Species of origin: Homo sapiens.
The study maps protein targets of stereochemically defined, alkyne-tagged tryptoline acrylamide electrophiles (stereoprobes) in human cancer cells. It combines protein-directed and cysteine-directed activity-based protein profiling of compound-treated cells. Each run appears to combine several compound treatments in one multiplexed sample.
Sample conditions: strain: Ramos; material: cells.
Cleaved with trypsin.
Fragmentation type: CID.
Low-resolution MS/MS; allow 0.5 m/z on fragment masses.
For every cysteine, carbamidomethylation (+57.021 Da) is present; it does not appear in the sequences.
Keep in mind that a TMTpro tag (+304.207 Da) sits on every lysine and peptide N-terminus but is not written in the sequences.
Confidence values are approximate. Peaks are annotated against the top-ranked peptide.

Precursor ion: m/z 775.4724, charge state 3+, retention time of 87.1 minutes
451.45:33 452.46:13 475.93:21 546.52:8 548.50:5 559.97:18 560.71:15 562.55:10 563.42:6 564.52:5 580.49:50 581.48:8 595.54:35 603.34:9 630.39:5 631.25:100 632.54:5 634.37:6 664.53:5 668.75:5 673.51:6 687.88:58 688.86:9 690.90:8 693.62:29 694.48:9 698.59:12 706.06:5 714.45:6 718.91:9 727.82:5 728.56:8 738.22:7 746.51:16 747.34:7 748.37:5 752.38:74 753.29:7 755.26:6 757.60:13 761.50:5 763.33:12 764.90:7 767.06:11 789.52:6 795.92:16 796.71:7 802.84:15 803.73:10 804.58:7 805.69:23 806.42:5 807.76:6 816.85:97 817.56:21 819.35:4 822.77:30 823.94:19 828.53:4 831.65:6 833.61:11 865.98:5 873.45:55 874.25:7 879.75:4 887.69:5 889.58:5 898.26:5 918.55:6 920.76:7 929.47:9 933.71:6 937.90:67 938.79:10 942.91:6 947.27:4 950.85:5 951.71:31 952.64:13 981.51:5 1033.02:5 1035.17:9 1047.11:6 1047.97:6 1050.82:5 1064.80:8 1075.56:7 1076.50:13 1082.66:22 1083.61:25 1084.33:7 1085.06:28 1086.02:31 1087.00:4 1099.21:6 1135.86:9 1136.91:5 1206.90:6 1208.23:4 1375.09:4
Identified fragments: 451.45: y1, 452.46: y1 isotope, 475.93: b3 2+, 562.55: y2-H2O, 580.49: y2, 581.48: y2 isotope, 595.54: b6 2+, 631.25: b7 2+, 687.88: b8 2+ or y10 2+, 693.62: y3, 694.48: y3 isotope, 752.38: b9 2+, 805.69: y4-NH3, 816.85: b10 2+, 822.77: y4, 823.94: y4 isotope, 873.45: b11 2+, 937.90: b12 2+, 950.85: b3, 951.71: y5, 952.64: y5 isotope, 1064.80: y6, 1135.86: y7, 1136.91: y7 isotope, 1206.90: y8
Leading candidate: KVNPAAALEELEK
Certainty: 99%
PTMs: only the fixed ones
Mass error: +0.9 ppm
Matched intensity: 56%
Organism: Homo sapiens
Stretches of unproven order: K1-N3, P4-A5